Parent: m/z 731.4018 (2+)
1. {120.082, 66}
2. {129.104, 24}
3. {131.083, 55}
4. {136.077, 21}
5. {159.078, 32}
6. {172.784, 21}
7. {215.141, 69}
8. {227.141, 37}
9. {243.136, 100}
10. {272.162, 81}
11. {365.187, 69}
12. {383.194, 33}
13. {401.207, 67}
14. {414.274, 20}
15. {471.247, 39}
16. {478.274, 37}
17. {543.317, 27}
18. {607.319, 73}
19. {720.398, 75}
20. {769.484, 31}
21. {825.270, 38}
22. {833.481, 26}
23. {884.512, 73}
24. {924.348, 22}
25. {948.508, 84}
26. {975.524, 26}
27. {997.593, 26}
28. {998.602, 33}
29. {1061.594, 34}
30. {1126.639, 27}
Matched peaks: y(3) +MSK (365.187), y(4) +I (478.274), y(5) +E (607.319), y(6) +L (720.398), y(7) +L (833.481), y(8) +D (948.508), y(9) +L (1061.594), b(2) +SA (159.078), b(3) +L (272.162), b(4) +E (401.207), y(1)-H2O (129.104), b(4)-H2O (383.194), a(2) (131.083), internal LE-CO (215.141), internal LE (243.136), internal LELD (471.247)
Call: SALELDLLEIMSK
Posterior probability: 90%
PTMs: none
Chemical formula: C64H112N14O22S
Error: +6.4 ppm
Intensity explained: 66%
Residues the ladder does not order: S1-A2, M11-K13

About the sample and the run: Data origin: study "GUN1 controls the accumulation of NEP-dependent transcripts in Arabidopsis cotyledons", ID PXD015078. The sample was taken from Arabidopsis thaliana. Recorded for this sample: strain: Col-0; genotype: wild type; material: seedlings (cotyledons); treatment: lincomycin; time: 6 days after sowing; extract: soluble protein fraction. Enzyme: trypsin. Acquired on Q Exactive.